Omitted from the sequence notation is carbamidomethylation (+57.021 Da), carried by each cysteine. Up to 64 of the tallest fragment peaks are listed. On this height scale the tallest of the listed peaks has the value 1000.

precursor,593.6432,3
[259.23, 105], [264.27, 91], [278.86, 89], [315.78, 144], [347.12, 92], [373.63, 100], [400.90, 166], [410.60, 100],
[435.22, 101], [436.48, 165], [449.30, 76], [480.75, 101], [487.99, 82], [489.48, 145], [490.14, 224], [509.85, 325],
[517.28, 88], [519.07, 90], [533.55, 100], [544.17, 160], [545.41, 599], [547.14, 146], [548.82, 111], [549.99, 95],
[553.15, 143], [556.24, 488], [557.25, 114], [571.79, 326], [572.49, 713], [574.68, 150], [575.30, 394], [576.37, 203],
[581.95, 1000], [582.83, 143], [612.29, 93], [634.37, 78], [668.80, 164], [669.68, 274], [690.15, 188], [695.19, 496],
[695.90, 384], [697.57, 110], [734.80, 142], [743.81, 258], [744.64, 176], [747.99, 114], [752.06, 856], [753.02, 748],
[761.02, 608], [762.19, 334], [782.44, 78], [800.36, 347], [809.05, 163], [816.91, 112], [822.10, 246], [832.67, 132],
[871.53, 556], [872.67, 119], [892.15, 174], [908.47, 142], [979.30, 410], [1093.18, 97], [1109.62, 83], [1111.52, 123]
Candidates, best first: {"M(+15.99)QNGGWAFAMIPAIKK": "99%"}
Monoisotopic mass: 1777.9008 Da
Precursor error: +3.9 ppm
Matched intensity: 30%
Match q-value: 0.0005
Source protein: PTS system IID component (Man family) (C8U37_10883, A0A2T5IL09)
Order not fixed by the main ion series: M1-N3, G4-W6, M10-I11, P12-K16
Peak annotations:
400.90  y7^2
436.48  y8^2
490.14  b9^2
509.85  y9^2
545.41  y10^2
556.24  y5
557.25  y5 iso1
612.29  b11^2
690.15  b6
695.19  y13^2
782.44  y7-18
800.36  y7
816.91  b15^2 or y15^2
871.53  y8
872.67  y8 iso1
979.30  b9

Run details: The sample material stems from Trichococcus patagoniensis. Sample details: strain: DSM 18806T; material: cells; treatment: growth at 30 °C; extract: French press lysate, in-gel tryptic digest; fraction: gel slice d. Protease: trypsin. Instrument: LTQ Orbitrap, CID. MS2 resolution: low (0.5 m/z tolerance).